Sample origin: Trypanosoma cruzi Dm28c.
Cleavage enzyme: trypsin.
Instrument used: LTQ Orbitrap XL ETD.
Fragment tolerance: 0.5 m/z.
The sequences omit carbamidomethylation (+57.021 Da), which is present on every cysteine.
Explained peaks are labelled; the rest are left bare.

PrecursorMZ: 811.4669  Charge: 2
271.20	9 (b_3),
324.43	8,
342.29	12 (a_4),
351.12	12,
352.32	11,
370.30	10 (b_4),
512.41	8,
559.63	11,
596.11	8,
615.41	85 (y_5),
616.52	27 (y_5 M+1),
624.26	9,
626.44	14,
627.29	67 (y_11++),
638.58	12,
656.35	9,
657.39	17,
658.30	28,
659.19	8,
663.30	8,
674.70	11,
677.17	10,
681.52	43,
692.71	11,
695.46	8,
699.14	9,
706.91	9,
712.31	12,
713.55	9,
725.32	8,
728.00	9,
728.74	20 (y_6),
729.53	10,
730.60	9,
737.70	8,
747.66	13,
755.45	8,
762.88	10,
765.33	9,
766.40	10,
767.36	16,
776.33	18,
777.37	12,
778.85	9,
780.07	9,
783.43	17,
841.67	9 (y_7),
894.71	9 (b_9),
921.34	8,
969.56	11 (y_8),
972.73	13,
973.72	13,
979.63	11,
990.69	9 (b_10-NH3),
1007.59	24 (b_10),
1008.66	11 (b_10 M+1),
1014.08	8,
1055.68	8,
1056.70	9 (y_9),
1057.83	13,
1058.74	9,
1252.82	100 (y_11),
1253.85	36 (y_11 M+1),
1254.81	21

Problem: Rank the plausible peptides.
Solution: VNGVPVSQILPETLR, probability 0.99

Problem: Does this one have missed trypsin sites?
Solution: None present.